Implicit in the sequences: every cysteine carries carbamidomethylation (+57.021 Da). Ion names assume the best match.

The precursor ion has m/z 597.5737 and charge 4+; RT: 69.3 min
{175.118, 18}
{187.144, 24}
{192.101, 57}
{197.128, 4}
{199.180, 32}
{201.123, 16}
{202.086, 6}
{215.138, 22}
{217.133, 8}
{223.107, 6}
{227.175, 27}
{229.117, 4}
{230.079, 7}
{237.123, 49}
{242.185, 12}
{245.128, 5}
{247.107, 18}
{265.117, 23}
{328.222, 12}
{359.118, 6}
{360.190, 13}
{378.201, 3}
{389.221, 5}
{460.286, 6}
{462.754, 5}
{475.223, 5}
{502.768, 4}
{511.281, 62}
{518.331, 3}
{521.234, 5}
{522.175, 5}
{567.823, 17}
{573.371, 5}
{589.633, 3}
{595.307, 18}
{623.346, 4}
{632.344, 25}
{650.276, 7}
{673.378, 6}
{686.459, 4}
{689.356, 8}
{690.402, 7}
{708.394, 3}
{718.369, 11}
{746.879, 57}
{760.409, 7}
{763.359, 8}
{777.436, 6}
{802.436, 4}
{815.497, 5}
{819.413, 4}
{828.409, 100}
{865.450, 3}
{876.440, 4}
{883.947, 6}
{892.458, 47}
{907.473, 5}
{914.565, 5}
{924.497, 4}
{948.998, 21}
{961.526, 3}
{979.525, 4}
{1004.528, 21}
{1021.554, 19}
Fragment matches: [(175.118, "y1"), (187.144, "int TI-28"), (197.128, "int TI-18"), (199.180, "int IL-28"), (215.138, "int TI"), (217.133, "int PF-28"), (227.175, "int IL"), (237.123, "a2"), (242.185, "int IK"), (245.128, "int PF"), (247.107, "b2-18"), (265.117, "b2"), (328.222, "int TIL"), (359.118, "int GGDE"), (360.190, "b3-18"), (378.201, "b3"), (389.221, "y6^2+"), (462.754, "y7^2+"), (502.768, "y8-17^2+"), (511.281, "y8^2+"), (518.331, "int LIKY"), (567.823, "y9^2+"), (595.307, "y15^3+"), (632.344, "y10^2+"), (673.378, "y5-17"), (690.402, "y5"), (708.394, "y18^3+"), (718.369, "y12^2+"), (746.879, "y13^2+"), (760.409, "y6-17"), (777.436, "y6"), (819.413, "y14-18^2+"), (828.409, "y14^2+"), (883.947, "y15-17^2+"), (892.458, "y15^2+"), (907.473, "y7-17"), (924.497, "y7"), (948.998, "y16^2+"), (1004.528, "y8-17"), (1021.554, "y8")]
Best hit: YTILIKYGGDEIPFSPYRVR
Reliability: 99%
PTMs: none
Elemental formula: C113H171N27O30
Mass error: -1.2 ppm
Matched intensity: 80%
Precursor neutral mass: 2386.266 Da
Residues the ladder does not order: Y1-T2, G9-D10, P16-V19

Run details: Species of origin: Homo sapiens. Sample details: clinical group: rheumatoid arthritis; material: CD14+ monocytes; method: LC-MS/MS Q Exactive. The peptides result from digestion with trypsin. Fragmentation technique: HCD.